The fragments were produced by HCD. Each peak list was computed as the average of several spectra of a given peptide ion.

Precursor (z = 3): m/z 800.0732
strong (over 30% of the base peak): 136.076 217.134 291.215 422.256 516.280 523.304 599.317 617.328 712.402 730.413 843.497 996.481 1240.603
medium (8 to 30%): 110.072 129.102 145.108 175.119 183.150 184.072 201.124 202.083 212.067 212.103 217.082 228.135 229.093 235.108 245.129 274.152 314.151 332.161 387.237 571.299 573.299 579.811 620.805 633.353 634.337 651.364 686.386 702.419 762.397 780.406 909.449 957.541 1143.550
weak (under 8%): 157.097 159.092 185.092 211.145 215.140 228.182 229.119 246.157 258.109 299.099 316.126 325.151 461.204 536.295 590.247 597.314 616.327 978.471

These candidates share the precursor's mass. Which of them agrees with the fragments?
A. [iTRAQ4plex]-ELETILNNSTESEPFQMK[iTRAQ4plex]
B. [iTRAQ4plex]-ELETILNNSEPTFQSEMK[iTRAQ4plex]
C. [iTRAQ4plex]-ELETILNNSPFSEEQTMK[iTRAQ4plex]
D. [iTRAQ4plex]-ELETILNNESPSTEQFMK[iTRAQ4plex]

Answer: C, [iTRAQ4plex]-ELETILNNSPFSEEQTMK[iTRAQ4plex]. In terms of matched b and y ions, the counts are 11 for A, 11 for B, 17 for C and 9 for D.

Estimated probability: 0.99
Peak assignments: 145.108 (intact tag), 157.097 (SP-CO internal), 184.072 (NS-H2O internal), 185.092 (SP internal), 202.083 (NS internal), 215.140 (TI internal), 217.082 (SE internal), 217.134 (PF-CO internal), 228.135 (LN internal), 229.093 (NN internal), 235.108 (FS internal), 245.129 (PF internal), 246.157 (a1), 258.109 (EQ internal), 274.152 (b1), 291.215 (y1), 314.151 (SPF-H2O internal), 316.126 (NNS internal), 332.161 (SPF internal), 387.237 (b2), 422.256 (y2), 461.204 (PFSE internal), 516.280 (b3), 523.304 (y3), 590.247 (PFSEE internal), 599.317 (b4-H2O), 617.328 (b4), 620.805 (y9 2+), 633.353 (y4-H2O), 634.337 (y4-NH3), 651.364 (y4), 702.419 (a5), 712.402 (b5-H2O), 730.413 (b5), 762.397 (y5-H2O), 780.406 (y5), 843.497 (b6), 909.449 (y6), 957.541 (b7), 978.471 (y7-H2O), 996.481 (y7), 1143.550 (y8), 1240.603 (y9)